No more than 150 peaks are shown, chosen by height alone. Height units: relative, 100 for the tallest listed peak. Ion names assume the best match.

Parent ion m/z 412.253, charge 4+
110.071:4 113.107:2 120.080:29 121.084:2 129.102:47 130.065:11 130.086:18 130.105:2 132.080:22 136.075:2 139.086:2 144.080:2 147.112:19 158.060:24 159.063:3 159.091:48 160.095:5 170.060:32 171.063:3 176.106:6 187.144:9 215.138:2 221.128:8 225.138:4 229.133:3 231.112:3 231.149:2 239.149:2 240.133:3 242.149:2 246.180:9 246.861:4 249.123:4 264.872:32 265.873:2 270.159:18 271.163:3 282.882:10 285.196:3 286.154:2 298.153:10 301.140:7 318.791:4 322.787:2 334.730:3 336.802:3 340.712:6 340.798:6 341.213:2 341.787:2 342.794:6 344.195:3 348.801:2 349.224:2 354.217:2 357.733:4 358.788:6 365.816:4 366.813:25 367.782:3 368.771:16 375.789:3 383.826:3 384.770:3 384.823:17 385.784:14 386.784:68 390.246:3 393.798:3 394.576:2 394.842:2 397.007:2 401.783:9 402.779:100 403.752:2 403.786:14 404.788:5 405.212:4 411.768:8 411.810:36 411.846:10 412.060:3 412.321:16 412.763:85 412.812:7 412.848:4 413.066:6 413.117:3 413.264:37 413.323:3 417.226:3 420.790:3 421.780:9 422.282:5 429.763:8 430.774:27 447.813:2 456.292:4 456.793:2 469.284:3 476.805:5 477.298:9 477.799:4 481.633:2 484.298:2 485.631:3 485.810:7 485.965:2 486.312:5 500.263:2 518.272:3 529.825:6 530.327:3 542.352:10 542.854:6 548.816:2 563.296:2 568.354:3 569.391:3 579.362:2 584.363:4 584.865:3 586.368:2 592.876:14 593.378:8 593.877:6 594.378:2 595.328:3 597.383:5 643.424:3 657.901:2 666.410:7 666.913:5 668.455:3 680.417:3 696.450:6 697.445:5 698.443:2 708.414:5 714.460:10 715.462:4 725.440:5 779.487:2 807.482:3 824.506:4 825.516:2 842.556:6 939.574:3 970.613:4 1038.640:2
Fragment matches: 147.112 [y1+ +K], 246.180 [y2+ +V], 643.424 [y5+ +RQI], 714.460 [y6+ +A], 357.733 [y6++], 842.556 [y7+ +K], 421.780 [y7++], 970.613 [y8+ +Q], 485.810 [y8++], 542.352 [y9++ +L], 592.876 [y10++ +T], 666.410 [y11++ +F], 563.296 [b4+], 129.102 [y1-H2O+], 130.086 [y1-NH3+], 349.224 [y6-NH3++], 477.298 [y8-NH3++], 584.363 [y10-NH3++], 657.901 [y11-NH3++], 298.153 [b2-NH3+], 469.284 [int. ARQI], 484.298 [int. QKAR], 120.080 [F immonium], 159.091 [W immonium], 121.084 [F immonium 13C], 130.105 [y1-H2O+ 13C], 160.095 [W immonium 13C], 422.282 [y7++ 13C], 477.799 [y8-NH3++ 13C], 486.312 [y8++ 13C], 542.854 [y9++ 13C], 584.865 [y10-NH3++ 13C], 593.378 [y10++ 13C], 593.877 [y10++ 13C2], 594.378 [y10++ 13C3], 666.913 [y11++ 13C], 715.462 [y6+ 13C]
Ranking: {"WKFTLQKARQIVK": 0.99}
Modified residues: none; Matched intensity: 26%; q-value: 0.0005; Protein match: Acyloxyacyl hydrolase (AOAH, P28039); Residues: 133-145; Species: Homo sapiens; Order not shown by the fragments: W1-K2, R9-I11

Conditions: Sample from Homo sapiens. Sample conditions: material: tumor tissue; clinical group: clear cell renal cell carcinoma; extract: HLA class II peptides (Tü39 and L243 immunoprecipitation). No protease digestion was performed before the peptides were measured. MS instrument: LTQ Orbitrap | fragmentation: HCD.